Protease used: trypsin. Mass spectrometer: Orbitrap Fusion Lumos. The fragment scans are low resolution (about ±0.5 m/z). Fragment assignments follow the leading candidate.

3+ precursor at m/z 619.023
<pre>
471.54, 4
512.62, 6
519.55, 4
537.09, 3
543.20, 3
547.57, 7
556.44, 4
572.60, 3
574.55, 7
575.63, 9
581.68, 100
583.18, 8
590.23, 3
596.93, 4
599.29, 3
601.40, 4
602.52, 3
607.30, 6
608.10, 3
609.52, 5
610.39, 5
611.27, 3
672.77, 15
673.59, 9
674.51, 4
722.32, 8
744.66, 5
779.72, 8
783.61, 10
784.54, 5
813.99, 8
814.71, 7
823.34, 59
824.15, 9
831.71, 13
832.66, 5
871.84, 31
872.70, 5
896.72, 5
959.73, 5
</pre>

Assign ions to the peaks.
537.09 = y_10++, 572.60 = y_11++, 574.55 = y_5+, 581.68 = y_17+++, 672.77 = y_13++, 673.59 = y_6+, 674.51 = y_6+ isotope, 722.32 = y_14++, 744.66 = y_7+, 779.72 = y_15++, 783.61 = b_8+, 784.54 = b_8+ isotope, 823.34 = y_16++, 831.71 = y_8+, 832.66 = y_8+ isotope, 871.84 = y_17++, 896.72 = b_9+, 959.73 = y_9+

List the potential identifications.
LPSDVVTAIQSAVADLKK
Match probability: 99%
Alternative assignments: none found

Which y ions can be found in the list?
y5, y6, y7, y8, y9, y10, y11, y13, y14, y15, y16 and y17.

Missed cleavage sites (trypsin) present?
Missed cleavages: 1; C-terminal to K17.